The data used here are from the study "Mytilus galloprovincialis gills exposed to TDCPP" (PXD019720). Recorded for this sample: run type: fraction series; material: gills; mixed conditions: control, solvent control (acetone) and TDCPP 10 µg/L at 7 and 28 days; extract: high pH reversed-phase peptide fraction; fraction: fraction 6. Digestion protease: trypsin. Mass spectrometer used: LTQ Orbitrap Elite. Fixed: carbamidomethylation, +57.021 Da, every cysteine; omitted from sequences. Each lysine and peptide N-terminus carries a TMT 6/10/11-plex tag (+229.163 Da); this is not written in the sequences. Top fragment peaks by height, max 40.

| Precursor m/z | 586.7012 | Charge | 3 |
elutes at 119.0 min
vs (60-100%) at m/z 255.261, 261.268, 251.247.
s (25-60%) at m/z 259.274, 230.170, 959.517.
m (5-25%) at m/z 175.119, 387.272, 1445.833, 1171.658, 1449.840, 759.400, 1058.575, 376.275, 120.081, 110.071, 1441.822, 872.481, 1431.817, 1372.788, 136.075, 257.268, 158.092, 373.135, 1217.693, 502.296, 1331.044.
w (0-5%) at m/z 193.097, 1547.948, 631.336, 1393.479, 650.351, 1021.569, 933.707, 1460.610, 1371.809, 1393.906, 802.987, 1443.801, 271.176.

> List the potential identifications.
KLVSIQEDVLR (99%)

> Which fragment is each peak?
y1-17 at 158.09 | y1 at 175.12 | whole tag at 230.17 | y2-17 at 271.18 | int. QED at 373.14 | y3 at 387.27 | y4 at 502.30 | y5 at 631.34 | y6 at 759.40 | y7 at 872.48 | y8 at 959.52 | y9 at 1058.58 | y10 at 1171.66 | b8 at 1371.81

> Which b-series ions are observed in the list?
b8.

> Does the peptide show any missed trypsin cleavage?
1 (after K1).

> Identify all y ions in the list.
y1, y3, y4, y5, y6, y7, y8, y9 and y10.

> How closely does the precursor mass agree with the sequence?
Expected m/z 586.7012; deviation +0.1 ppm.